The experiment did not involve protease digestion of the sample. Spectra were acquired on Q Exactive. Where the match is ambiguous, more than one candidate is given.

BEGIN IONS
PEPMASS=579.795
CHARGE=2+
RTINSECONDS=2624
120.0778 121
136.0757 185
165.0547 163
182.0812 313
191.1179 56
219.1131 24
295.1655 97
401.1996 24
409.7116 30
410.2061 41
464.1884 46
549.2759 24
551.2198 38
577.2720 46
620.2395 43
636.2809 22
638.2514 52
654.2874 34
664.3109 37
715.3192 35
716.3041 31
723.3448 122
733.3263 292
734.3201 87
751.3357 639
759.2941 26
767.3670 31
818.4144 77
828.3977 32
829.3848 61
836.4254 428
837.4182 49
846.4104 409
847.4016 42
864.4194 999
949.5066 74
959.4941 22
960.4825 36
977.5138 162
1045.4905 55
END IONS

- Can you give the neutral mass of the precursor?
  The m/z less the proton mass (1.00728), all multiplied by 2, is 1157.575 Da.

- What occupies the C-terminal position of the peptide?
  Tyrosine, written Y.

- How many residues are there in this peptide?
  Length: 10 residues.

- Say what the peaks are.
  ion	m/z
y1	182.0812
y2	295.1655
y9	1045.4905
b5	577.2720
b6	664.3109
b7	751.3357
b8	864.4194
b9	977.5138
b7-H2O	733.3263
b8-H2O	846.4104
b8-NH3	847.4016
b9-H2O	959.4941
b9-NH3	960.4825
a5	549.2759
a7	723.3448
a8	836.4254
a9	949.5066
int. PDNH	464.1884
int. PDNHS	551.2198
int. PDNHSS	638.2514
imm. Y	136.0757

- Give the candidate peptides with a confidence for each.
  LPDNHSSLIY - 0.99

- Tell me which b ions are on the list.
  b5, b6, b7, b8 and b9.

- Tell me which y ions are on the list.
  y1, y2 and y9.